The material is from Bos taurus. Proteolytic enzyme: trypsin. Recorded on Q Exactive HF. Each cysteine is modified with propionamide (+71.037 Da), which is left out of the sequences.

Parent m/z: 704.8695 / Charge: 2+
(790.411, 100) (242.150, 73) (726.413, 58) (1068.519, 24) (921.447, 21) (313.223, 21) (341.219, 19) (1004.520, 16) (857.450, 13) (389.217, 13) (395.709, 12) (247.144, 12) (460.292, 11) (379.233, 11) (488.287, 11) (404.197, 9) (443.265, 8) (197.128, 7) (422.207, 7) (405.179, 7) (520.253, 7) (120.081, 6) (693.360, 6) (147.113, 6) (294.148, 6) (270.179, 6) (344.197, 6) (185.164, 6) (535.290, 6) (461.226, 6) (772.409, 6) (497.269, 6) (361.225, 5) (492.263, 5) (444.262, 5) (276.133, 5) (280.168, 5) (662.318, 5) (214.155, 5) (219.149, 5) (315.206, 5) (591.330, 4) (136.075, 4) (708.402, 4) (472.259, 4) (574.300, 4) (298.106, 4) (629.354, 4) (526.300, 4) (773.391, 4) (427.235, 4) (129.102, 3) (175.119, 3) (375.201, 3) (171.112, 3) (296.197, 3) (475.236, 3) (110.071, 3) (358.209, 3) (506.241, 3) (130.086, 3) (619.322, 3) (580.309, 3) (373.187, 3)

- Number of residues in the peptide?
  Number of residues: 13.

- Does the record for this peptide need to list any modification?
  Yes. To report: oxidation on M12.

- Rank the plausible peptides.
  * AGLVFMPGTIQM(+15.99)K [99%]

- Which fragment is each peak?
  y1 147.11
y2 294.15
y3 422.21
y4 535.29
y6 693.36
y7 790.41
y7++ 395.71
y8 921.45
y8++ 461.23
y9 1068.52
b3 242.15
b4 341.22
b5 488.29
b6 619.32
y1-H2O 129.10
y1-NH3 130.09
y3-CH4SO 358.21
y3-H2O 404.20
y3-NH3 405.18
y7-CH4SO 726.41
y7-H2O 772.41
y8-CH4SO 857.45
y9-CH4SO 1004.52
a3 214.16
a4 313.22
a5 460.29
a6 591.33
int(GL) 171.11
int(VF-CO) 219.15
int(VF) 247.14
int(GLV) 270.18
int(VFMP) 475.24
int(PGTIQ) 497.27
Imm-F 120.08

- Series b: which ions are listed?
  b3, b4, b5 and b6.

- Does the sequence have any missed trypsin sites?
  No.

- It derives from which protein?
  medium-chain acyl-CoA ligase (ACSM2B, A0AAA9T6J3), residues 129 to 141; it is shared, with other genes numbering 1.

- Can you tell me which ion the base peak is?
  The ion observed at m/z 790.411 is y7. It represents the last 7 residues (PGTIQMK), charge 1+.